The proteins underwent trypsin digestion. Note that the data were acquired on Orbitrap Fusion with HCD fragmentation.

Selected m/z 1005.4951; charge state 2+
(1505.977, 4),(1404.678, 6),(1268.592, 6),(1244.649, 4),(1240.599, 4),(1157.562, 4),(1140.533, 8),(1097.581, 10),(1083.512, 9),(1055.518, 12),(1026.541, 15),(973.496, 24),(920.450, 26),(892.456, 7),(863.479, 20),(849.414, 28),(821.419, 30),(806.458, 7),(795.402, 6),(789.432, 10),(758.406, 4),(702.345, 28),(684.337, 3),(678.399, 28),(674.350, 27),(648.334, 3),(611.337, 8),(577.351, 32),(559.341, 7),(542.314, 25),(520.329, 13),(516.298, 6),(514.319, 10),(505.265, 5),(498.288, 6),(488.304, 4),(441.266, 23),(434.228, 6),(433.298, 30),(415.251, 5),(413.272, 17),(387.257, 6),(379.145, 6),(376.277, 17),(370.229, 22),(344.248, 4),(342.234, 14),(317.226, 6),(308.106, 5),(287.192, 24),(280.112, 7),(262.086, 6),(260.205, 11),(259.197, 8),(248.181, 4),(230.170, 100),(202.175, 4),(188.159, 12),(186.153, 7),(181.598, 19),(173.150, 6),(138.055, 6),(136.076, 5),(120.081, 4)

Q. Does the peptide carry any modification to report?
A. Yes, the peptide carries a TMT 6/10/11-plex tag on the N-terminus, oxidation on M2, carbamidomethylation on C5 and a TMT 6/10/11-plex tag on K15.

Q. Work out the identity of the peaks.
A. 120.081: imm F | 136.076: imm Y | 230.170: tag ion | 259.197: a1 | 287.192: b1 | 370.229: b2-CH4SO | 376.277: y1 | 379.145: internal C[+57.0215]FA | 433.298: y2 | 434.228: b2 | 441.266: b3-CH4SO | 505.265: b3 | 520.329: y3 | 542.314: b4-CH4SO | 559.341: y4-H2O | 577.351: y4 | 678.399: y5 | 702.345: b5-CH4SO | 789.432: y6-NH3 | 806.458: y6 | 849.414: b6-CH4SO | 863.479: y7 | 920.450: b7-CH4SO | 973.496: precursor-CH4SO^2 | 1026.541: y8 | 1083.512: b8-CH4SO | 1097.581: y9 | 1140.533: b9-CH4SO | 1244.649: y10 | 1268.592: b10-CH4SO | 1404.678: y11

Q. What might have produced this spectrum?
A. [+229.1629]-GM[+15.9949]ATC[+57.0215]FAYGQTGSGK[+229.1629], 99%

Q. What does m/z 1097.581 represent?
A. Assignment for m/z 1097.581: y9, i.e. the last 9 residues (AYGQTGSGK), charge 1+.